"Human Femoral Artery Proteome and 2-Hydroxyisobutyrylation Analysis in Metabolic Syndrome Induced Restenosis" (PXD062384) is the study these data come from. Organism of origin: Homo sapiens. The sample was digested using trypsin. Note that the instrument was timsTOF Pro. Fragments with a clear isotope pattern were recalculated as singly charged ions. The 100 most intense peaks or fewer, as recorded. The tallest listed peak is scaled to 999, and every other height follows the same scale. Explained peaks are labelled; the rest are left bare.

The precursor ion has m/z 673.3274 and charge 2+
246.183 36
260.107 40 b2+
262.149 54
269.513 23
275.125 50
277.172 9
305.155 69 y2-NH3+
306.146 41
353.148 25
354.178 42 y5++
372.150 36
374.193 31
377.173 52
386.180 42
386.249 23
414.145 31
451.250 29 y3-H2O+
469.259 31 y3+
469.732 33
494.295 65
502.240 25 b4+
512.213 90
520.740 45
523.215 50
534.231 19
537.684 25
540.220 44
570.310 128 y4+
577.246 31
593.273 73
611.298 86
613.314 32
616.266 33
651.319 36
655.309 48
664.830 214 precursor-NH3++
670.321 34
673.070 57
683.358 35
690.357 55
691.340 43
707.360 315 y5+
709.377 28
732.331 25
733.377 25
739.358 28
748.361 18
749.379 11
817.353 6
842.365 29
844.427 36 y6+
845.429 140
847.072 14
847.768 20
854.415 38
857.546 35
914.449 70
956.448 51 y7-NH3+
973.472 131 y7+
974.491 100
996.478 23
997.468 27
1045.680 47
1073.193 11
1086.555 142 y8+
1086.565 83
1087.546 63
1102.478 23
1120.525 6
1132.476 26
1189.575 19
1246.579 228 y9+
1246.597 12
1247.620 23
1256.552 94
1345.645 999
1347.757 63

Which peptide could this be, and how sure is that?
1. VC[Carbamidomethyl]IEHHTFFR (99%)